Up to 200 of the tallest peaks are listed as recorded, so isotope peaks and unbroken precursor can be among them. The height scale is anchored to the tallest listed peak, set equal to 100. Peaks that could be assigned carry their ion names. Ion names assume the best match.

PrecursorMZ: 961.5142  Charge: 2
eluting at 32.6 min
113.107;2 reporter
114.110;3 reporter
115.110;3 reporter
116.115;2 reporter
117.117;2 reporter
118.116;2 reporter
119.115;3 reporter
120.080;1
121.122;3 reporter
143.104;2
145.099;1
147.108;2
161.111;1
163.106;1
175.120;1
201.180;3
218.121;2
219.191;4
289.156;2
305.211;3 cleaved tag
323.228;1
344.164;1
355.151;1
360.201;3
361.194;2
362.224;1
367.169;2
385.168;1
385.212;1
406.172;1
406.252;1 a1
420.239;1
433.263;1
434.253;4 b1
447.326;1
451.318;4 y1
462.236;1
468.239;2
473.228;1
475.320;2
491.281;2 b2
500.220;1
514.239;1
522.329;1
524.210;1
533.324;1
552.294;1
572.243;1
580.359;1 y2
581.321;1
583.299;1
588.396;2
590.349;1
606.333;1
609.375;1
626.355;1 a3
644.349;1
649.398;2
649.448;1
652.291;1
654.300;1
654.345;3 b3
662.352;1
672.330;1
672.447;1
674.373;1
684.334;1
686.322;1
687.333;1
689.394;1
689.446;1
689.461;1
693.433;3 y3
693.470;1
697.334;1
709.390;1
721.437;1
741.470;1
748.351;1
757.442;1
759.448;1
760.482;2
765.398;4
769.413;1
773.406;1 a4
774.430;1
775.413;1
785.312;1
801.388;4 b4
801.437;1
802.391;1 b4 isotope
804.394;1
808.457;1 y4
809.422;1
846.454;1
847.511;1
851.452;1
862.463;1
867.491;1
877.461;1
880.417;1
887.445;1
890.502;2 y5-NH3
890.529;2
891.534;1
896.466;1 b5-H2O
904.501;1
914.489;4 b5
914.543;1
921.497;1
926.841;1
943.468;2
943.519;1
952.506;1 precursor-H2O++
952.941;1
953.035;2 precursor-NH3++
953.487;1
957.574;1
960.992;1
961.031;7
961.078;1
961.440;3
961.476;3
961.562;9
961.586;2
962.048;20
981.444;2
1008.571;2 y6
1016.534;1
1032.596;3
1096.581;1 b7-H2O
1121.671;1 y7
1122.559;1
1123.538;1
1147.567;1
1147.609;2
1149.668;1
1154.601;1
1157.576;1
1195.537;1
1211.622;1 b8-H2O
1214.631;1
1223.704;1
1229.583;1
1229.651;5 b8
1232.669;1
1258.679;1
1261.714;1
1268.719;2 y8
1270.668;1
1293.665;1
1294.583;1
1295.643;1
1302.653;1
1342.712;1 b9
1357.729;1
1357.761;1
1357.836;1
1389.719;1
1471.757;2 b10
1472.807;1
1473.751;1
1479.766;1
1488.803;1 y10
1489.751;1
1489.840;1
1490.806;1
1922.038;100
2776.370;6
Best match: (+304.21)-EGYFITVDIEK(+304.21)
Estimated probability: 0.99
Next best: none
Modifications: an iTRAQ 8-plex tag on the N-terminus and an iTRAQ 8-plex tag on K11; Molecular formula: C75[13C]14H140N18[15N]2O26; Monoisotopic mass: 1921.0658 Da; Mass error: -27.0 ppm; Explained intensity: 20%; Bond coverage: 9 of 10; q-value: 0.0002; Measured neutral mass: 1921.014 Da

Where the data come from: Sampled organism(s): Arachis hypogaea. Sample details: run type: fraction series; material: shell; extract: high-pH reversed-phase peptide fraction; itraq channels: mixed treatment conditions. Cleavage enzyme: trypsin. MS instrument: TripleTOF 5600.